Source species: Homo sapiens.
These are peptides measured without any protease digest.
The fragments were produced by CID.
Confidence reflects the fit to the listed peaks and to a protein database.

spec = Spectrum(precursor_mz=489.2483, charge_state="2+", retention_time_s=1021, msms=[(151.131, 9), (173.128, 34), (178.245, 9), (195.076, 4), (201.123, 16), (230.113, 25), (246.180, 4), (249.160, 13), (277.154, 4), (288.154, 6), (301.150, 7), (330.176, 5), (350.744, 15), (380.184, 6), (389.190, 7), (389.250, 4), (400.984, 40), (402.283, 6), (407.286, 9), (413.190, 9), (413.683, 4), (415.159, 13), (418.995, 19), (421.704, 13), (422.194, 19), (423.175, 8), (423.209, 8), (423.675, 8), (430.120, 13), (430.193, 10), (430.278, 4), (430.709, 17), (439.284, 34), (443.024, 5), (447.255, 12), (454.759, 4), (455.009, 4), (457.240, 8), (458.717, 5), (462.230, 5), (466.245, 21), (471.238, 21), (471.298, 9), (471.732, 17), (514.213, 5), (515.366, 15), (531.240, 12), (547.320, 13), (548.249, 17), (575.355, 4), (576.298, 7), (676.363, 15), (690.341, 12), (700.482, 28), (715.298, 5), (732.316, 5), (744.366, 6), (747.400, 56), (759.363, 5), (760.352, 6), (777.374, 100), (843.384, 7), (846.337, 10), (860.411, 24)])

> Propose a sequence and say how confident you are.
SLSNESNKV, probability 0.99

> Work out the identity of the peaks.
* 173.128 = a2
* 201.123 = b2
* 246.180 = y2
* 288.154 = b3
* 330.176 = internal SNK
* 380.184 = y7-H2O^2
* 389.190 = y7^2
* 421.704 = b8-H2O^2
* 422.194 = b8-NH3^2
* 430.709 = b8^2
* 447.255 = y4
* 514.213 = b5-NH3
* 531.240 = b5
* 576.298 = y5
* 690.341 = y6
* 732.316 = b7
* 759.363 = y7-H2O
* 760.352 = y7-NH3
* 777.374 = y7
* 843.384 = b8-NH3
* 860.411 = b8
Likely interfering peptide: YLGKIKRV, charge 2, m/z 488.82; its peaks: b2 277.154, y3 402.283, y4 515.366, b5 575.355, y6 700.482